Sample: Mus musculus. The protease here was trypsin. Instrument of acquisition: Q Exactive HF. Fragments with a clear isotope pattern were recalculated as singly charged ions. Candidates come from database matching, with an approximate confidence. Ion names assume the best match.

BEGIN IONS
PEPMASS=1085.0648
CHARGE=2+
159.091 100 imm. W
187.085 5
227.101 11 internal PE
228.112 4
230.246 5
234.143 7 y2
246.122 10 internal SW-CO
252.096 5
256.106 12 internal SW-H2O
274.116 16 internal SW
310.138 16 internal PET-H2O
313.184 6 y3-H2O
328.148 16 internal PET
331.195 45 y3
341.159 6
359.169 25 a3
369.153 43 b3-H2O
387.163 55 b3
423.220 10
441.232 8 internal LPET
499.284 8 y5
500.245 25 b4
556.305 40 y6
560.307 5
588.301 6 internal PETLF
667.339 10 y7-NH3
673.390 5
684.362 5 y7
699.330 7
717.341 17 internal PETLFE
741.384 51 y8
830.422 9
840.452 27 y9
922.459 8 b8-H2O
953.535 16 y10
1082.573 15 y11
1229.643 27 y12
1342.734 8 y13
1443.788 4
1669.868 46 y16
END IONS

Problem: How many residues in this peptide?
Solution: The peptide is 20 residues long.

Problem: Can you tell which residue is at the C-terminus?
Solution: K, that is, lysine.

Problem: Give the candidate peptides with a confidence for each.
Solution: (+42.01)-ASWLPETLFEIVGQGPAPSK [99%]

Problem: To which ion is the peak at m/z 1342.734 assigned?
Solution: The signal at m/z 1342.734 is annotated y13: the last 13 residues (LFEIVGQGPAPSK), charge 1+.

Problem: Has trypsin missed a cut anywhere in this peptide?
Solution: Zero.

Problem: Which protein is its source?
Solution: F-box only protein 36 (Fbxo36, Q9CQ24), residues 2 to 21.